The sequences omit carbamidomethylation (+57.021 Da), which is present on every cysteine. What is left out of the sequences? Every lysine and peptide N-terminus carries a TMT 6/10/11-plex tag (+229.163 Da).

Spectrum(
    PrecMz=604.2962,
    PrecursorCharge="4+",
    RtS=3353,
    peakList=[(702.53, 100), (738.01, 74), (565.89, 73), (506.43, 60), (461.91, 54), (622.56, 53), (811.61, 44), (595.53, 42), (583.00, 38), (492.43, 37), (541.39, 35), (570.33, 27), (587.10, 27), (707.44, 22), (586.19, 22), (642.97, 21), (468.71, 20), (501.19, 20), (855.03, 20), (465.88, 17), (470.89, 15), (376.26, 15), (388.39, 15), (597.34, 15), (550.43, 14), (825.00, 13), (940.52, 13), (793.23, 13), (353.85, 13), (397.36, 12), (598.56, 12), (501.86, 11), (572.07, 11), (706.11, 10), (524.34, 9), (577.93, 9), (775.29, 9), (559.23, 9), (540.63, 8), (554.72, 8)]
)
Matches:
  QSNFSFACLEAQEHCK | confident
Mods: only the fixed ones
Formula: C98[13C]8H162N26[15N]2O32S2
Monoisotopic mass: 2413.1560 Da
Mass error: -0.1 ppm
Explained intensity: 57%
Bonds covered: 10 of 15
Protein match: Malonyl-CoA-acyl carrier protein transacylase, mitochondrial (Mcat, Q8R3F5)
Taxon: Mus musculus
Observed mass: 2413.156 Da
Stretches of unproven order: Q1-N3, Q12-C15
Matched peaks: y1 (376.26), y5^2 (465.88), y7^2 (565.89), y8^2 (622.56), y9^2 (702.53), y9^3 (468.71), y10^2 (738.01), y10^3 (492.43), y11^2 (811.61), y12^2 (855.03), b3 (559.23), b5 (793.23), b6 (940.52), b8^2 (586.19), b9^2 (642.97), b10^2 (707.44), y11^3 or b3-18 (541.39)

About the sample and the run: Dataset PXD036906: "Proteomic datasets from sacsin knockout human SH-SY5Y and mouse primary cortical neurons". Source species: Mus musculus. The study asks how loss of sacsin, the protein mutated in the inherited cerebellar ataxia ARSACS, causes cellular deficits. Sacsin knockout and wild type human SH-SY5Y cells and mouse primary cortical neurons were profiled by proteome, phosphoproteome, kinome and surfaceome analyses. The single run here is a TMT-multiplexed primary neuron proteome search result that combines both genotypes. The proteins had been digested by trypsin. These are CID spectra. Low-resolution MS/MS; allow 0.5 m/z on fragment masses.